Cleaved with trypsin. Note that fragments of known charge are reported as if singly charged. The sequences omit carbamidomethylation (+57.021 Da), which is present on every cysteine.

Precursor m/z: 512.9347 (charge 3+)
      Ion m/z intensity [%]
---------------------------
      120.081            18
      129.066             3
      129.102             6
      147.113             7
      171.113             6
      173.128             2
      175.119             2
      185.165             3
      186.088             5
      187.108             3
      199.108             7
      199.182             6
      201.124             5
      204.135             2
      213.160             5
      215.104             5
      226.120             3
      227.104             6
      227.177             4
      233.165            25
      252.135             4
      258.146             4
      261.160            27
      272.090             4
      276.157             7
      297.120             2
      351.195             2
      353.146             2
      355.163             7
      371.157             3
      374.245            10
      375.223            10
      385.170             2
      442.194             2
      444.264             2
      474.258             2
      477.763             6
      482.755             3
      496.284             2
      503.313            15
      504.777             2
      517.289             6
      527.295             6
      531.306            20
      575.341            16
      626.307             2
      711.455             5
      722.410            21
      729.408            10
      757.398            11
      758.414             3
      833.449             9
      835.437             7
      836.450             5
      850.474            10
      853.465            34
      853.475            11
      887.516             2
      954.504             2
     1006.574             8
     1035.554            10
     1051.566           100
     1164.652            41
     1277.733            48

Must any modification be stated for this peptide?
No, nothing to report.

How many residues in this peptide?
It contains 14 residues.

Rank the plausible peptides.
* VDSSLGQQFSIVEK [99%]

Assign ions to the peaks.
120.081: imm. F | 129.102: y_1-H2O | 147.113: y_1 | 187.108: a_2 | 215.104: b_2 | 258.146: y_2-H2O | 276.157: y_2 | 371.157: b_4-H2O | 375.223: y_3 | 575.341: y_5 | 722.410: y_6 | 833.449: y_7-NH3 | 850.474: y_7 | 1035.554: y_9

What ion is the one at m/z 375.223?
Peak m/z 375.223 -> y_3: the last 3 residues (VEK), charge 1+.

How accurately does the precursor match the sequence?
The computed m/z is 512.9350; the error is therefore -0.6 ppm.